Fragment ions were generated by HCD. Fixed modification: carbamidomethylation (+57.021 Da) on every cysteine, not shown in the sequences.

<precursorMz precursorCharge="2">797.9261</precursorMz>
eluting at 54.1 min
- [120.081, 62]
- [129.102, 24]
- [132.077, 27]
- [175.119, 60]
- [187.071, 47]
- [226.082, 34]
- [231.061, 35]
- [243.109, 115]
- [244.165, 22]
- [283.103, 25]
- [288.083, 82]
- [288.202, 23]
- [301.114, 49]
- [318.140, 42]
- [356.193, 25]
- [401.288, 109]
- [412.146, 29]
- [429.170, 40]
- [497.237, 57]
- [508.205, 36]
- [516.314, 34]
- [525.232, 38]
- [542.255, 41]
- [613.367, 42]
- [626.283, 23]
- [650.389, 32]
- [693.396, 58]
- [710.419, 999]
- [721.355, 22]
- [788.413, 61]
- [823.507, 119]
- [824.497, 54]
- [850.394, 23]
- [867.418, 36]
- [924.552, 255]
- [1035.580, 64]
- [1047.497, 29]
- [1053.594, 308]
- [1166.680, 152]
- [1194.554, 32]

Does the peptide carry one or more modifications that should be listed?
Modifications to report: none.

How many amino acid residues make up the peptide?
Residues: 14.

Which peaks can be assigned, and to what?
  175.119 y1
  187.071 b2
  243.109 internal NQ
  283.103 b3-H2O
  288.202 y2
  301.114 b3
  356.193 internal NQL
  401.288 y3
  412.146 b4-NH3
  429.170 b4
  516.314 y4
  525.232 b5-NH3
  542.255 b5
  613.367 y5
  693.396 y6-NH3
  710.419 y6
  823.507 y7
  867.418 b8-H2O
  924.552 y8
  1035.580 y9-H2O
  1053.594 y9
  1166.680 y10
  1194.554 b11

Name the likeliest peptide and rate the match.
  GENQLETLPPDLLR (prob. 0.99)

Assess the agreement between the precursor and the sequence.
The calculated m/z is 797.9254, so the error is +0.9 ppm.